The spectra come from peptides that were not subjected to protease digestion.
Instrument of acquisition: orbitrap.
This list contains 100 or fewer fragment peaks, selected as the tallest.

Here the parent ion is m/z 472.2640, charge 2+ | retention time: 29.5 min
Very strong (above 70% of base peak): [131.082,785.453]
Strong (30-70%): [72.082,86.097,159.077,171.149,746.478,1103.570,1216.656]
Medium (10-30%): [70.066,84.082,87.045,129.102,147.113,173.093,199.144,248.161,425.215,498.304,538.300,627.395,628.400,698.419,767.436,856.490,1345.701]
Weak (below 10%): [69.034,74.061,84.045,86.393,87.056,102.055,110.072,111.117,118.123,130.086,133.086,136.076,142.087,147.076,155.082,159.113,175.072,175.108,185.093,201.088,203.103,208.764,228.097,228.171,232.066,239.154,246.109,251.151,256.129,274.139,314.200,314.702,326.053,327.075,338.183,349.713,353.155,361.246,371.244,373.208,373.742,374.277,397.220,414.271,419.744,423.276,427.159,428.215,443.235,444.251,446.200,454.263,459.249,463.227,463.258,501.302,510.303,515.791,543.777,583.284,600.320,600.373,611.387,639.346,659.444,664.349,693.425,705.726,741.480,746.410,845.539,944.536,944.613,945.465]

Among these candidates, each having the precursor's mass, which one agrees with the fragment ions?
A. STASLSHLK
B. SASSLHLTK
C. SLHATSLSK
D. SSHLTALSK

Choose B, SASSLHLTK.

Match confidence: 99%
Labelled peaks:
  74.06 immonium T
  84.08 immonium K-17
  86.10 immonium L/I
  110.07 immonium H
  129.10 y1-18
  130.09 y1-17
  131.08 a2
  147.08 internal-SS-28
  147.11 y1
  159.08 b2
  175.07 internal-SS
  228.10 b3-18
  246.11 b3
  248.16 y2
  251.15 internal-LH
  338.18 internal-SLH
  349.71 y6^2
  361.25 y3
  419.74 y8-18^2
  425.22 internal-SSLH
  428.22 b5-18
  463.26 precursor-18^2
  498.30 y4
  583.28 b6
  611.39 y5
  698.42 y6
  767.44 y7-18
  785.45 y7
  856.49 y8